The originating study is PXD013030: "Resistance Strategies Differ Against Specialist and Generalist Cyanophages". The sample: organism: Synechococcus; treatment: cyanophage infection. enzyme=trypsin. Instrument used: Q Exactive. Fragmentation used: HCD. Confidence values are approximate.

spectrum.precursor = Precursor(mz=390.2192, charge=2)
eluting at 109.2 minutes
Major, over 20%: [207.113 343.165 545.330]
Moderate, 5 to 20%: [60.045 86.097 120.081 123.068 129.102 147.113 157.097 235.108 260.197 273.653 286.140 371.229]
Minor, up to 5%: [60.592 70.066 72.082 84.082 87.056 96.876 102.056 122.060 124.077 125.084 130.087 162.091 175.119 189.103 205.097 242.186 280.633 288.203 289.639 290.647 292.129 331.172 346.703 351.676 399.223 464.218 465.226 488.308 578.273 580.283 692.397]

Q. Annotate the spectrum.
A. y1 +K = 147.113 | y2 +L = 260.197 | y4 +VE = 488.308 | y5 +G = 545.330 | y6 +F = 692.397 | y6 2+ = 346.703 | b2 +SF = 235.108 | b3 +G = 292.129 | y1-H2O = 129.102 | y1-NH3 = 130.087 | y2-H2O = 242.186 | y3-H2O = 371.229 | a1 = 60.045 | a2 = 207.113 | int. GV = 157.097 | int. FG = 205.097 | int. GVE = 286.140 | int. GVEL = 399.223 | immonium V = 72.082 | immonium K-NH3 = 84.082 | immonium L/I = 86.097 | immonium E = 102.056 | immonium F = 120.081

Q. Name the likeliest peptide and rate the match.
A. SFGVELK
Posterior probability: 99%
Other possibilities: none

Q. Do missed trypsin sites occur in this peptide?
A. Zero missed sites.

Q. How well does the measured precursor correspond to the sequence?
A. The calculated m/z comes out at 390.2185, for an error of +1.7 ppm.

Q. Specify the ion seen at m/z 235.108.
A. The peak at m/z 235.108 is assigned to b2, which represents the first 2 residues (SF), charge 1+.

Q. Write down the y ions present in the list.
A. y1, y2, y4, y5 and y6.